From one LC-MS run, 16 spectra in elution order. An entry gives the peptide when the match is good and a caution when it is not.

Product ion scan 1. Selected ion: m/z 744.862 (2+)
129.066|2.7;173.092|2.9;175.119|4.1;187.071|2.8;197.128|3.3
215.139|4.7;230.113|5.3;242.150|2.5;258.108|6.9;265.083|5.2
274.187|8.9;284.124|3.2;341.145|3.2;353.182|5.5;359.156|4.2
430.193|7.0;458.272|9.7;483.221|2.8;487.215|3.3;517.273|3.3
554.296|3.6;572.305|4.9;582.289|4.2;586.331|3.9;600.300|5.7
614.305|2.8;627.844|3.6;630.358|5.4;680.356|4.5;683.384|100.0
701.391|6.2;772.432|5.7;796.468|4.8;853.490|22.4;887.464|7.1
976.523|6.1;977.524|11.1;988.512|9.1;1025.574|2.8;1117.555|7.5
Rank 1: ELQ(deam)ETN(deam)AALQDVR
How sure: 0.80
Other candidates: ELQETN(deam)AALQDVR isolated at M+1, probability 0.15
Protein: Cartilage oligomeric matrix protein (COMP, P49747)
Ions assigned for the first candidate: 175.119 y1, 187.071 internal N(deam)A, 215.139 a2, 242.150 internal LQ, 258.108 internal N(deam)AA, 274.187 y2, 359.156 internal TN(deam)AA, 517.273 y4, 630.358 y5, 683.384 y6-H2O, 701.391 y6, 772.432 y7, 887.464 y8, 988.512 y9, 1117.555 y10

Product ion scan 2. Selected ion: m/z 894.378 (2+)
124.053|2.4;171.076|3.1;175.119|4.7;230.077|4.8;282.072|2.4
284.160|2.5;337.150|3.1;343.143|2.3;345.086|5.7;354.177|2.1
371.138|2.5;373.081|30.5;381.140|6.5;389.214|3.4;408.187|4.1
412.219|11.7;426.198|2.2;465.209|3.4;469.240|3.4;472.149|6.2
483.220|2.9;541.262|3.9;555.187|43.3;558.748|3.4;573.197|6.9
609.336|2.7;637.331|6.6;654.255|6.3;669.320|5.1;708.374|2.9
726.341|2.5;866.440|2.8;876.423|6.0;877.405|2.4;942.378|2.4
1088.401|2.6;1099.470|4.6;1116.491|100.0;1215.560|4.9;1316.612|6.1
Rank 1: DN(-nh3)C(cam)VTVPNSGQEDVDR
How sure: 0.35
Other candidates: something unlisted, probability 0.65
Ions assigned: 175.119 y1, 345.086 a3, 373.081 b3, 389.214 y3, 412.219 internal TVPN, 472.149 b4, 555.187 b5-H2O, 558.748 y10^2, 573.197 b5, 654.255 b6-H2O, 1099.470 y10-NH3, 1116.491 y10, 1215.560 y11, 1316.612 y12

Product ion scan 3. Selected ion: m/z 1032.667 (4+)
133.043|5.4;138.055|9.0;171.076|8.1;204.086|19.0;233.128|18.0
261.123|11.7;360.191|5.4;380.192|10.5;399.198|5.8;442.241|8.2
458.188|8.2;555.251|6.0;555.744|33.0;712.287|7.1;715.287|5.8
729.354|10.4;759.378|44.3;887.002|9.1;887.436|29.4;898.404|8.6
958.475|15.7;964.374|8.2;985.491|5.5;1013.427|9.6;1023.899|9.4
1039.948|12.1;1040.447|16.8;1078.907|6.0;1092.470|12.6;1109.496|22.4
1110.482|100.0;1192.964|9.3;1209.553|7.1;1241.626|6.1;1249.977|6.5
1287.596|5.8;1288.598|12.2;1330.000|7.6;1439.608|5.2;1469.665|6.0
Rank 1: IGDTC(cam)DNNQDIDEDGHQNN(deam)LDNC(cam)PYVPN(deam)ANQADHDK
How sure: 0.25
Other candidates: IGDTC(cam)DNNQDIDEDGHQN(deam)NLDNC(cam)PYVPN(deam)ANQADHDK, probability 0.15; IGDTC(cam)DN(deam)NQDIDEDGHQNNLDNC(cam)PYVPN(deam)ANQADHDK, probability 0.10; IGDTC(cam)DNN(deam)QDIDEDGHQNNLDNC(cam)PYVPN(deam)ANQADHDK, probability 0.10; something unlisted, probability 0.40
Ions assigned for the first candidate: 133.043 Imm-C(cam), 233.128 internal PY-CO, 261.123 internal PY, 360.191 internal PYV, 399.198 y3, 458.188 internal NN(deam)LD, 555.744 y10^2, 898.404 y8, 964.374 b17^2, 1013.427 y9, 1078.907 b19^2, 1092.470 y10-H2O, 1110.482 y10, 1192.964 b21^2, 1209.553 y11, 1249.977 b22^2, 1330.000 b23^2, 1469.665 y13

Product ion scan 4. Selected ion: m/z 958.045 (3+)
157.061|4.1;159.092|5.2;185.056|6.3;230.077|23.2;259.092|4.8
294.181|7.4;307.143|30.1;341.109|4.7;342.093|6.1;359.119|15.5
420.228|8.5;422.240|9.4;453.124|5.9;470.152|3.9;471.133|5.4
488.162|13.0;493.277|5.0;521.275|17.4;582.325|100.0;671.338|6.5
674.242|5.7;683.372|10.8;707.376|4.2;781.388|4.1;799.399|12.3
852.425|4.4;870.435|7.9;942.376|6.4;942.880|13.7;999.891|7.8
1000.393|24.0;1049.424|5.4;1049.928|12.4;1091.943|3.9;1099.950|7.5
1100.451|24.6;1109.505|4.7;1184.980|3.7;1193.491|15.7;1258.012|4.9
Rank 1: N(deam)NEEWTVDSC(cam)TEC(cam)HC(cam)QNSVTIC(cam)K
How sure: 0.55
Other candidates: NN(deam)EEWTVDSC(cam)TEC(cam)HC(cam)QNSVTIC(cam)K, probability 0.40
Protein: Thrombospondin-1 (THBS1, P07996)
Ions assigned for the first candidate: 159.092 Imm-W, 230.077 b2, 307.143 y2, 341.109 b3-H2O, 342.093 b3-NH3, 359.119 b3, 420.228 y3, 470.152 b4-H2O, 471.133 b4-NH3, 488.162 b4, 521.275 y4, 674.242 b5, 707.376 y6, 942.376 y15^2, 942.880 y15^2 M+1, 999.891 y16^2, 1049.424 y17^2, 1049.928 y17^2 M+1, 1099.950 y18^2, 1109.505 y9

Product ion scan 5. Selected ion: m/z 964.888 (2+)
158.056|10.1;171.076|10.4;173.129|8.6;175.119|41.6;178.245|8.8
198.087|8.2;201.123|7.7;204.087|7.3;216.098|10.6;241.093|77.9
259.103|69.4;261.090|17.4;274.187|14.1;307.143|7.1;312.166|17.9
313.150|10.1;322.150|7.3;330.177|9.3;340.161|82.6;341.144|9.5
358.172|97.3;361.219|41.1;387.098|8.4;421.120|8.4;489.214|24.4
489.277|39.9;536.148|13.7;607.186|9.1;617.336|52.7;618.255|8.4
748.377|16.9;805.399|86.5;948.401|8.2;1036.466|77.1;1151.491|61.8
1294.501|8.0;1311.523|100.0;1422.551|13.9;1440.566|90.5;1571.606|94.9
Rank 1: (carb)-NTVMEC(cam)DAC(cam)GMQQSVR
How sure: 0.90
Modified residues: carbamylation on the N-terminus, carbamidomethylation on C6 and carbamidomethylation on C9 | Cleavages seen: 14 of 15 | Protein: Cartilage oligomeric matrix protein (COMP, P49747)
Ions assigned: 158.056 b1, 173.129 internal TV-CO, 175.119 y1, 198.087 internal QS-H2O, 201.123 internal TV, 216.098 internal QS, 241.093 b2-H2O, 259.103 b2, 261.090 internal ME, 274.187 y2, 330.177 a3, 340.161 b3-H2O, 341.144 b3-NH3, 358.172 b3, 361.219 y3, 421.120 internal MEC(cam), 489.214 b4, 489.277 y4, 536.148 internal MEC(cam)D, 617.336 y5, 618.255 b5, 748.377 y6, 805.399 y7, 948.401 y8-NH3, 1036.466 y9, 1151.491 y10, 1294.501 y11-NH3, 1311.523 y11, 1422.551 y12-H2O, 1440.566 y12, 1571.606 y13

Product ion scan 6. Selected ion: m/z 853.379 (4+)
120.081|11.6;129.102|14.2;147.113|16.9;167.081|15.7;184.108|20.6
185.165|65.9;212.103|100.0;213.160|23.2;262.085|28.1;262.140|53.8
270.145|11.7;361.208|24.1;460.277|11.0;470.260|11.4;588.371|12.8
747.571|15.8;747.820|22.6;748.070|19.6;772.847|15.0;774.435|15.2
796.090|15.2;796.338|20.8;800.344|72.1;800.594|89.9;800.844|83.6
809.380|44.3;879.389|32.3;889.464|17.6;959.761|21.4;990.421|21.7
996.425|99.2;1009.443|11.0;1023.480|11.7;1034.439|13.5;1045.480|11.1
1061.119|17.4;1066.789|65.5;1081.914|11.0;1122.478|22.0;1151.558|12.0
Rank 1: LVPNPGQEDADRDGVGDVC(cam)QDDFDADKVVDK, carrying a sodium ion in place of a proton (+21.982 Da) at an undetermined site
How sure: 0.40
Other candidates: something unlisted, probability 0.60
Ions assigned: 120.081 Imm-F, 129.102 y1-H2O, 147.113 y1, 185.165 a2, 213.160 b2, 262.140 y2, 361.208 y3, 460.277 y4, 588.371 y5, 774.435 y7, 800.344 y29^4, 800.594 y29^4 M+1, 800.844 y29^4 M+2, 879.389 b17^2, 889.464 y8, 996.425 y27^3, 1034.439 y28^3, 1066.789 y29^3, 1151.558 y10

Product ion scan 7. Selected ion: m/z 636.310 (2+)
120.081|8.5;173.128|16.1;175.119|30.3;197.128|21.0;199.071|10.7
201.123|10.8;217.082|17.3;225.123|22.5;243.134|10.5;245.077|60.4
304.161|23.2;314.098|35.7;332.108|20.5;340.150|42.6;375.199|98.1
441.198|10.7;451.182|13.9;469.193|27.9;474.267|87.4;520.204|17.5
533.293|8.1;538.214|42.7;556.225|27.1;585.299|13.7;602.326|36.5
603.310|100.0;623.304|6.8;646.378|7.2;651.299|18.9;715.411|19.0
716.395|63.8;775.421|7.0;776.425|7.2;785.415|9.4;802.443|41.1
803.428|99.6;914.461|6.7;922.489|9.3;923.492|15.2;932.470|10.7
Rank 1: no confident match

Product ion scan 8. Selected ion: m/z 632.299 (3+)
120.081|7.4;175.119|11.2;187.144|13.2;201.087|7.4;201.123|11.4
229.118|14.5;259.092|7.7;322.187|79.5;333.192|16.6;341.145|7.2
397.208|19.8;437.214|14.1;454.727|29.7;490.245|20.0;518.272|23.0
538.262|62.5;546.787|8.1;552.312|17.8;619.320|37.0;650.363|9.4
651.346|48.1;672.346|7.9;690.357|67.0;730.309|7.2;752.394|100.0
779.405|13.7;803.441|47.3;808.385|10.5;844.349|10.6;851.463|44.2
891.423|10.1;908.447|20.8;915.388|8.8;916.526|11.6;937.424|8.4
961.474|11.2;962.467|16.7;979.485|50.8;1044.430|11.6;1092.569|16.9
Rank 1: IDVC(cam)P(ox)ENAEVTLTDFR
How sure: 0.70
Other candidates: something unlisted, probability 0.30
Ions assigned: 120.081 Imm-F, 175.119 y1, 201.087 internal AE, 201.123 a2, 229.118 b2, 322.187 y2, 437.214 y3, 538.262 y4, 651.346 y5, 730.309 b6, 752.394 y6, 844.349 b7, 851.463 y7, 915.388 b8, 1044.430 b9

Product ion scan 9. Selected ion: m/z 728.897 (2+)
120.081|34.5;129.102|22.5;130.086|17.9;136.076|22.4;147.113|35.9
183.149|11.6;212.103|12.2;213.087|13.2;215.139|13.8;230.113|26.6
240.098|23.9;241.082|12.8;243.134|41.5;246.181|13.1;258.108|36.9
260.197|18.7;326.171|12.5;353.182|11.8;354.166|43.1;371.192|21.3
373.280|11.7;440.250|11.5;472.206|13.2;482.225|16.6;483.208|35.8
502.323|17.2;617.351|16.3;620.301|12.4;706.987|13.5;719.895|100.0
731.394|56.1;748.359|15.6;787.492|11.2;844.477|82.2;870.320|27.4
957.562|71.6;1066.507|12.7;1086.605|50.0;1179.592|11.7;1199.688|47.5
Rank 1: QELELLNN(deam)ELLK
How sure: 0.98
Modified residues: deamidation on N8 | Cleavages seen: 10 of 11 | Protein: Angiopoietin-related protein 2 (ANGPTL2, Q9UKU9)
Ions assigned: 129.102 y1-H2O, 130.086 y1-NH3, 147.113 y1, 215.139 internal EL-CO, 230.113 a2, 240.098 b2-H2O, 241.082 b2-NH3, 243.134 internal EL, 258.108 b2, 260.197 y2, 353.182 b3-H2O, 354.166 b3-NH3, 371.192 b3, 373.280 y3, 472.206 internal LNN(deam)E, 482.225 b4-H2O, 483.208 b4-NH3, 502.323 y4, 617.351 y5, 719.895 prec-H2O^2, 731.394 y6, 844.477 y7, 957.562 y8, 1066.507 b9-H2O, 1086.605 y9, 1179.592 b10-H2O, 1199.688 y10

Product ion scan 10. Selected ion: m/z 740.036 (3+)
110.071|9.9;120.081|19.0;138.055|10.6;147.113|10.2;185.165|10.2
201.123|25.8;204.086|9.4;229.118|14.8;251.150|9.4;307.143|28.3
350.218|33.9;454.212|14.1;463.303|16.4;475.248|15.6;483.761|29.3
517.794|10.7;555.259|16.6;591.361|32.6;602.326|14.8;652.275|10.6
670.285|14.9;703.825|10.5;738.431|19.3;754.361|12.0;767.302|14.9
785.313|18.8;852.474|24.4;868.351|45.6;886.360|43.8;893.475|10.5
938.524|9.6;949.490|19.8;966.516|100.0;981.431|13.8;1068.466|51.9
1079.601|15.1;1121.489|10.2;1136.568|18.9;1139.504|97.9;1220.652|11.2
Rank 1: VIHLQFNNIASIT(-h2o)DDTFC(cam)K
How sure: 0.55
Other candidates: VIHLQFNNIASITD(-h2o)DTFC(cam)K, probability 0.25; something unlisted, probability 0.20
Ions assigned for the first candidate: 110.071 Imm-H, 120.081 Imm-F, 147.113 y1, 185.165 a2, 201.123 internal SI, 251.150 internal IH, 307.143 y2, 350.218 b3, 454.212 y3, 463.303 b4, 475.248 b8-NH3^2, 483.761 b8^2, 555.259 y4, 591.361 b5, 652.275 y5-H2O, 670.285 y5, 738.431 b6, 767.302 y6-H2O, 785.313 y6, 852.474 b7, 868.351 y7, 938.524 a8, 949.490 b8-NH3, 966.516 b8, 981.431 y8, 1068.466 y9, 1079.601 b9, 1121.489 y10-H2O, 1139.504 y10, 1220.652 b11-NH3

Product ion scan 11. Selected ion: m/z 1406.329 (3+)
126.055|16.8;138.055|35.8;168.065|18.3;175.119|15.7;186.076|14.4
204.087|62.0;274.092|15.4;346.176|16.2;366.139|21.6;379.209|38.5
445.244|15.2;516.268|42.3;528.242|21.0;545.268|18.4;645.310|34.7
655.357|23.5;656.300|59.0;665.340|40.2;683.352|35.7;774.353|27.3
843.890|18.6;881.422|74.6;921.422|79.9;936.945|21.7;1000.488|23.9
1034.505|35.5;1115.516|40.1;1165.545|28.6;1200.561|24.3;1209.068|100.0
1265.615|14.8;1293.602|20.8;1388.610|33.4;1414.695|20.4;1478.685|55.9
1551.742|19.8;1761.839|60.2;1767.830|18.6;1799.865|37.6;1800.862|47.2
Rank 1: TPFVTHPGYDTGN(deam)GIQLPGTSGQQPSVGQQMIFEEHGFR isolated at M+1
How sure: 0.90
Modified residues: deamidation on N13 | Cleavages seen: 19 of 38 | Protein: Fibronectin (FN1, P02751)
Ions assigned: 175.119 y1, 346.176 b3, 379.209 y3, 445.244 b4, 516.268 y4, 528.242 internal PGTSGQ, 645.310 y5, 655.357 a6, 665.340 b6-H2O, 683.352 b6, 774.353 y6, 843.890 b16^2, 881.422 y15^2, 921.422 y7, 936.945 y16-NH3^2, 1000.488 b9, 1034.505 y8, 1115.516 b10, 1165.545 y9, 1200.561 y22-NH3^2, 1209.068 y22^2, 1265.615 y23^2, 1293.602 y10, 1388.610 b13, 1414.695 y26^2, 1478.685 y12, 1761.839 y15, 1799.865 b17, 1800.862 b17 M+1

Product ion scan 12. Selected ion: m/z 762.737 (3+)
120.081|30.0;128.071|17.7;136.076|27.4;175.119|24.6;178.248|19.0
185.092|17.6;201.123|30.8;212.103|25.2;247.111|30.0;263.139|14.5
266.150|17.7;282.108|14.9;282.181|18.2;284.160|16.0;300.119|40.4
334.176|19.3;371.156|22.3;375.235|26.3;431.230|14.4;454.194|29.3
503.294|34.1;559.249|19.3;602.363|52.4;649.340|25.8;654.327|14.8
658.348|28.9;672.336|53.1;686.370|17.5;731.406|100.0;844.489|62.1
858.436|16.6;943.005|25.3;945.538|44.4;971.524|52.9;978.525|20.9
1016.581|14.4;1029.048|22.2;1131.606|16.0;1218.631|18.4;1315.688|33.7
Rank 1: VSLP(ox)NYPAIPSDATLEVQSLR
How sure: 0.50
Other candidates: VSLPNYP(ox)AIPSDATLEVQSLR, probability 0.20; something unlisted, probability 0.30
Ions assigned for the first candidate: 136.076 Imm-Y, 175.119 y1, 185.092 internal PS, 201.123 internal SL, 282.108 internal PSD-H2O, 282.181 b3-H2O, 300.119 internal PSD, 371.156 internal PSDA, 375.235 y3, 503.294 y4, 559.249 internal P(ox)NYPA, 602.363 y5, 649.340 y12-H2O^2, 658.348 y12^2, 672.336 b6-H2O, 731.406 y6, 844.489 y7, 858.436 b8, 945.538 y8, 971.524 b9, 1016.581 y9, 1131.606 y10, 1218.631 y11, 1315.688 y12

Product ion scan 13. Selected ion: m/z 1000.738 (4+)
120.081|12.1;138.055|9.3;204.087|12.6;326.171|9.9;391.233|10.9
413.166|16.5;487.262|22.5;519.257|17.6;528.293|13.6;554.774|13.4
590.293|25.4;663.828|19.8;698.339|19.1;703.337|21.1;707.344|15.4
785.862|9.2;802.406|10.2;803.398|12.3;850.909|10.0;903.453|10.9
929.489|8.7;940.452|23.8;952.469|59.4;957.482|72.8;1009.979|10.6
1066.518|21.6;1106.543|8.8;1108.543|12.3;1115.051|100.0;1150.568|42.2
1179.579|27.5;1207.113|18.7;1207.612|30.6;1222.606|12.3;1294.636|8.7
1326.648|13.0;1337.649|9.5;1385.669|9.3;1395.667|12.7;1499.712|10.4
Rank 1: no reliable match

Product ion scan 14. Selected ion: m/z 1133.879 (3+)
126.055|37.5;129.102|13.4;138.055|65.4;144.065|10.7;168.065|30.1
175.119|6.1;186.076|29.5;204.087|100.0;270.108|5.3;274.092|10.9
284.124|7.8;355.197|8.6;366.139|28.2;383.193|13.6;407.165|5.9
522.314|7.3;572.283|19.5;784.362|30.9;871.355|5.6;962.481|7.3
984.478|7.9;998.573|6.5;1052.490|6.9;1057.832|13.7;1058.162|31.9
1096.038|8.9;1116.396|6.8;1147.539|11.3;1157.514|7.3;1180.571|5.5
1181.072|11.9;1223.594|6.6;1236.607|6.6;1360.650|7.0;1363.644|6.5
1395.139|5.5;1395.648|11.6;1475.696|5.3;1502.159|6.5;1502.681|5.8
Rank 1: KVPDGLPSALEQLYM(ox)EHN(deam)NVYTVPDSYFR
How sure: 0.70
Other candidates: KVPDGLPSALEQLYM(ox)EHNNVYTVPDSYFR isolated at M+1, probability 0.10; something unlisted, probability 0.20
Ions assigned for the first candidate: 175.119 y1, 572.283 y4, 784.362 y6, 984.478 y8, 1058.162 y27^3, 1147.539 y9, 1360.650 y11, 1363.644 y23-CH4SO^2, 1395.648 y23^2

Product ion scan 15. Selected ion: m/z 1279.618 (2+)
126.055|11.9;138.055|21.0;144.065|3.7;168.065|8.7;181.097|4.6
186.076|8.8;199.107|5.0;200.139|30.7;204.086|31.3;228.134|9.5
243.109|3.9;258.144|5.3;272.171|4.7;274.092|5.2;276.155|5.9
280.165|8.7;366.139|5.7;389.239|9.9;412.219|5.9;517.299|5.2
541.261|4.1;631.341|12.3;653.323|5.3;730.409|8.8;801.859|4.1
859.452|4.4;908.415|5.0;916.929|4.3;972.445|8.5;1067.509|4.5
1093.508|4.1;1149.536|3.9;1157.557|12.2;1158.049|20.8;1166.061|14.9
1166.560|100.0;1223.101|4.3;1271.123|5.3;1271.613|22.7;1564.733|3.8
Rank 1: NIPTVNENLENYYLEVNQLEK with a sodium ion in place of a proton (+21.982 Da); the site is not settled
How sure: 0.40
Other candidates: something unlisted, probability 0.60
Ions assigned: 200.139 a2, 228.134 b2, 258.144 y2-H2O, 276.155 y2, 389.239 y3, 412.219 internal PTVN, 517.299 y4, 541.261 internal PTVNE, 631.341 y5, 730.409 y6, 859.452 y7, 1166.061 y19^2

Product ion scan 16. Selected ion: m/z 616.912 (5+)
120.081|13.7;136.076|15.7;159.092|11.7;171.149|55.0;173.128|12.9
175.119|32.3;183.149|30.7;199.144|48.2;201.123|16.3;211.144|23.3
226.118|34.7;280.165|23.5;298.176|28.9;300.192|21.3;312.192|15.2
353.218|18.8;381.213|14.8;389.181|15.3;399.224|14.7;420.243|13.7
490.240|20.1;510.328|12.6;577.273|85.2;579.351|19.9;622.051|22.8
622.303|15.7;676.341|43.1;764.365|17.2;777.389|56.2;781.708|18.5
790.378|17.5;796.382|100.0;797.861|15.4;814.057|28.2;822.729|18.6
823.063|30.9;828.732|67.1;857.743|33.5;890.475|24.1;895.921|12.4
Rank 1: VVTPLSPPTNLHLEANPDTGVLTVSWER plus a calcium ion in place of two protons (+37.947 Da), site not determined
How sure: 0.40
Other candidates: something unlisted, probability 0.60
Ions assigned: 159.092 Imm-W, 171.149 a2, 173.128 internal VT-CO, 175.119 y1, 183.149 internal PL-CO, 199.144 b2, 201.123 internal VT, 211.144 internal PL, 280.165 internal VTP-H2O, 298.176 internal VTP, 300.192 b3, 312.192 internal TPL, 399.224 internal TPLS, 490.240 y3, 510.328 b5, 577.273 y4, 579.351 b6-H2O, 676.341 y5, 777.389 y6, 796.382 y21^3, 828.732 y22^3, 857.743 y23^3, 890.475 y7

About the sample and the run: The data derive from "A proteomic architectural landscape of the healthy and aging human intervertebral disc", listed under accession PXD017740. Sample from Homo sapiens. Conditions of this sample: material: intervertebral disc; extract: 4M guanidine hydrochloride extract, tryptic peptides; fraction: high pH reversed-phase fraction 2. Protein digestion was performed with trypsin. Acquisition: HCD on Orbitrap Fusion Lumos.